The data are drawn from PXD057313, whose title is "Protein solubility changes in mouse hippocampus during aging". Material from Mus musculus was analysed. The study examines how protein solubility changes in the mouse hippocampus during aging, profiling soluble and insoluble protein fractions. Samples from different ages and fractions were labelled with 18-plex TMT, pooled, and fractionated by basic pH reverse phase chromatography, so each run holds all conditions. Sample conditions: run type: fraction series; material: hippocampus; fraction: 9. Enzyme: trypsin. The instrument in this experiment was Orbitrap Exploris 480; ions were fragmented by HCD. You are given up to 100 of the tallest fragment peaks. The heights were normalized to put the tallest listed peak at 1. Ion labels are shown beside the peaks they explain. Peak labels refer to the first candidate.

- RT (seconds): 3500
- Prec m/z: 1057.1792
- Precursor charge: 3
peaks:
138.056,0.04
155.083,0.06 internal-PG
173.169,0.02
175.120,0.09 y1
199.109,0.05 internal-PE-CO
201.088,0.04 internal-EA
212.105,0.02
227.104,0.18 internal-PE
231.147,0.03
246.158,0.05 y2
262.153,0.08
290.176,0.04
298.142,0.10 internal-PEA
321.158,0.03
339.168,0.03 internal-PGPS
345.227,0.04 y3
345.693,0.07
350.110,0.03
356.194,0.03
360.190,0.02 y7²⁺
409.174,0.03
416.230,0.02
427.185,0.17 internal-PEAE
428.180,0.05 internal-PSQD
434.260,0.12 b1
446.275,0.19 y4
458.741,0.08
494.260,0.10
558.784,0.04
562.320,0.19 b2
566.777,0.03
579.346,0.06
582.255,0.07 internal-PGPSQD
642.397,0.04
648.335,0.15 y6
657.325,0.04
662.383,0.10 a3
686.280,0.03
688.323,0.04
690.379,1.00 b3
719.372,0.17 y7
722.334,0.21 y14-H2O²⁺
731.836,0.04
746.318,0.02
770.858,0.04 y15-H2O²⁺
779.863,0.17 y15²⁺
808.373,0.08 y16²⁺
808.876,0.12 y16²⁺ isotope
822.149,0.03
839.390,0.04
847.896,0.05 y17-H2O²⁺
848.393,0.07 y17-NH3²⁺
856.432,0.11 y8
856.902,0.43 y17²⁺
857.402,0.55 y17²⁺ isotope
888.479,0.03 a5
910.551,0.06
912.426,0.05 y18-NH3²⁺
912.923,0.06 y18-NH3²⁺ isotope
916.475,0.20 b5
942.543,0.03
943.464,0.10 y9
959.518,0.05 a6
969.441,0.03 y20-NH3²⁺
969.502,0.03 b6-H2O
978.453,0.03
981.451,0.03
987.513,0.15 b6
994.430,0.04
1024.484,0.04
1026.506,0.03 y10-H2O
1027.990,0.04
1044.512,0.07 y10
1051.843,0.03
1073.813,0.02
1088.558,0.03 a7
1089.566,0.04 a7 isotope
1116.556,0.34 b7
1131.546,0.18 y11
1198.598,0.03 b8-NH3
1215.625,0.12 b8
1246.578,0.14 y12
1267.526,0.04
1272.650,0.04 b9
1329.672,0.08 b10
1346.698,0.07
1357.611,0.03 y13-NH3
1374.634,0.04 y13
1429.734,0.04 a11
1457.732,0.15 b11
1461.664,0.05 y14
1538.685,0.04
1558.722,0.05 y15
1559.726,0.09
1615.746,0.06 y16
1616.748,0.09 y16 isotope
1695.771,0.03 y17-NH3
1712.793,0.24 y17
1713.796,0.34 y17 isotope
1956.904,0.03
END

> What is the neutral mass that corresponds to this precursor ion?
A neutral mass of 3168.516 Da follows from (m/z − 1.00728) × 3.

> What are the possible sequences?
1) [TMTpro]-EQQPEAEVGGQPGPSQDSTSHASDTVAR: 0.99

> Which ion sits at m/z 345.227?
m/z 345.227 is y3: the last 3 residues (VAR), charge 1+.

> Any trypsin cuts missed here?
None.